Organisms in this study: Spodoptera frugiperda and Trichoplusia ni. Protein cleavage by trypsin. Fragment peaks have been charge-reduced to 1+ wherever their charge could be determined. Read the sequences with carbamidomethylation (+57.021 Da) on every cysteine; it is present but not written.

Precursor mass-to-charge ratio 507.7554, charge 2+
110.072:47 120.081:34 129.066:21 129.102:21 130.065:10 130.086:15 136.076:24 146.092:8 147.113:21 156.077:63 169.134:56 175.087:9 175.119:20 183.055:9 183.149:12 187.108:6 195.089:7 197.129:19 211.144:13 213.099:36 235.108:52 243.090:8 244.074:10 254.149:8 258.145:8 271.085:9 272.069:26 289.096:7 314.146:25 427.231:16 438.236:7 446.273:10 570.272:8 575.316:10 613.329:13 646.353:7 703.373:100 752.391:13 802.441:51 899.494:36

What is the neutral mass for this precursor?
Using (m/z − 1.00728) × 2, the mass is 1013.496 Da.

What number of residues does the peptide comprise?
Its length is 9 residues.

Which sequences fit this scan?
1. QCISVLTGH, 0.99

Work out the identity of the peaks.
156.08 y1 | 213.10 y2 | 314.15 y3 | 427.23 y4 | 613.33 y6 | 289.10 b2 | 195.09 y2-H2O | 271.09 b2-H2O | 272.07 b2-NH3 | 570.27 b5-H2O | 110.07 imm(H)

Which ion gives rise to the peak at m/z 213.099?
The signal at m/z 213.099 corresponds to y2, namely the last 2 residues (GH), charge 1+.

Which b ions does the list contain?
b2.

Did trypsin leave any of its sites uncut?
Zero.